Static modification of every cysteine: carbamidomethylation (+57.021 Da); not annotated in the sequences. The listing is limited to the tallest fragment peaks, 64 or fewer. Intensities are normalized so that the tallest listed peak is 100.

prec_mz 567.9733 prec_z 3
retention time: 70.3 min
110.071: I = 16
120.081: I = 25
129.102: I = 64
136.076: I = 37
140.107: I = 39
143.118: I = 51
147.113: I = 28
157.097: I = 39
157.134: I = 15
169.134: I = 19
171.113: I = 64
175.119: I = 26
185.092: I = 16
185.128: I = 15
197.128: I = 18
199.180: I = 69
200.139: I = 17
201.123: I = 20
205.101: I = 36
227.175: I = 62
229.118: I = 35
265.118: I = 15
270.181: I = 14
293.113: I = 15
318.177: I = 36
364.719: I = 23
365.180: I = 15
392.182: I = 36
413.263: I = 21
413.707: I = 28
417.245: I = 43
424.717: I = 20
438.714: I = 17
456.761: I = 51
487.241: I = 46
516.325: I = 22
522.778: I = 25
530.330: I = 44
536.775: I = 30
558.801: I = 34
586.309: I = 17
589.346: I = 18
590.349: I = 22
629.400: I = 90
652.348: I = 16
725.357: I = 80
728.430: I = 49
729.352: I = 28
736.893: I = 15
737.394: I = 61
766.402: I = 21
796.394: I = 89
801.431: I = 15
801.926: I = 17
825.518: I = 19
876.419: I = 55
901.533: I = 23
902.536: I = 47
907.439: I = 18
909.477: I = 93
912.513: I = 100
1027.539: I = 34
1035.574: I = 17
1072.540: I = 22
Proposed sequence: VAVEYLDPSPEVQKK
How sure: near certain, 99%
Molecular formula: C77H124N18O25
Theoretical neutral mass: 1700.8985 Da
Error: -0.3 ppm
Intensity explained: 27%
Bonds covered: 8 of 14
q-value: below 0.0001
Protein match: Mitotic checkpoint protein BUB3 (BUB3, O43684)
Measured neutral mass: 1700.898 Da
Order taken from the database: Y5-L6, P8-S9, P10-K14
Fragment matches: 147.113 -> y1, 728.430 -> y6, 364.719 -> y6^2, 912.513 -> y8, 456.761 -> y8^2, 1027.539 -> y9, 652.348 -> y11^2, 766.402 -> y13^2, 801.926 -> y14^2, 171.113 -> b2, 270.181 -> b3, 129.102 -> y1-18, 143.118 -> a2, 392.182 -> VEY internal, 136.076 -> imm. Y
Probable second peptide in the scan: VKDRDDFPVVLVGNK, 3+, precursor 567.65. Ions: 318.177 -> y3, 417.245 -> y4, 530.330 -> y5, 629.400 -> y6, 729.352 -> b6, 825.518 -> y8, 876.419 -> b7, 1072.540 -> b9

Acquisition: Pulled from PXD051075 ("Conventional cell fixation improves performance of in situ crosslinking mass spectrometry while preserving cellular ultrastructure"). Species listed for the study: Escherichia coli and Homo sapiens. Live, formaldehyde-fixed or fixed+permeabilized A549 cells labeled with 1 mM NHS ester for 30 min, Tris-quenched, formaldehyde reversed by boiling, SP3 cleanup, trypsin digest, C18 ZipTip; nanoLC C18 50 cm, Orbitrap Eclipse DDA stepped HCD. Recorded for this sample: strain: A549; material: cells; treatment: 4% formaldehyde fixation; dose: 1 mM labeling reagent; time: 30 min labeling; medium: Ham's F-12K with 10% FBS. Protease: trypsin. The mass spectrometer used was Orbitrap Eclipse, with HCD as the fragmentation method.